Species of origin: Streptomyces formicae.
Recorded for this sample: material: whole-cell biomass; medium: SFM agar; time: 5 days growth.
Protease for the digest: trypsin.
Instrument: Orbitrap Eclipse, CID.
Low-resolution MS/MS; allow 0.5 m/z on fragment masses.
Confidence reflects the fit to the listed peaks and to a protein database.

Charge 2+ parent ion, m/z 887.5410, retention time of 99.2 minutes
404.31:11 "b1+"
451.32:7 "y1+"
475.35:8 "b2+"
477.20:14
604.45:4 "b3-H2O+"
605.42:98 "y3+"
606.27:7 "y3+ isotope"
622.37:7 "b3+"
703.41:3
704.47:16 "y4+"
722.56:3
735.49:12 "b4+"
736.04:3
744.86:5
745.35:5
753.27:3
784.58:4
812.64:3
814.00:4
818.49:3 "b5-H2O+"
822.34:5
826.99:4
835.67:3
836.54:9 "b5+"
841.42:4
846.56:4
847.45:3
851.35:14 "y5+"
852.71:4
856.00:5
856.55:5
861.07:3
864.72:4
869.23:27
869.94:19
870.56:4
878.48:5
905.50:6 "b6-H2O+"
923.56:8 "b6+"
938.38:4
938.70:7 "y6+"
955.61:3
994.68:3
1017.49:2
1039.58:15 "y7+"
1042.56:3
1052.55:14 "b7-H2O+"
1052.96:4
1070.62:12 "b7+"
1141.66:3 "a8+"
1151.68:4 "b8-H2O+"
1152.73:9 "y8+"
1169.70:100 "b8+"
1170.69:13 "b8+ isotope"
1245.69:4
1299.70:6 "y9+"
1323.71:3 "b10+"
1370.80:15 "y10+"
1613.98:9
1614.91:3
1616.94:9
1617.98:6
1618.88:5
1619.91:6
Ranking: {"[TMTpro]-VAFLTSFVPGK[TMTpro]": "very high"}
Modifications: a TMTpro tag on the N-terminus and a TMTpro tag on K11
Calculated mass: 1773.0686 Da
Share of listed intensity explained: 67%
Observed mass: 1773.067 Da
Residues whose order the peaks leave open: P9-G10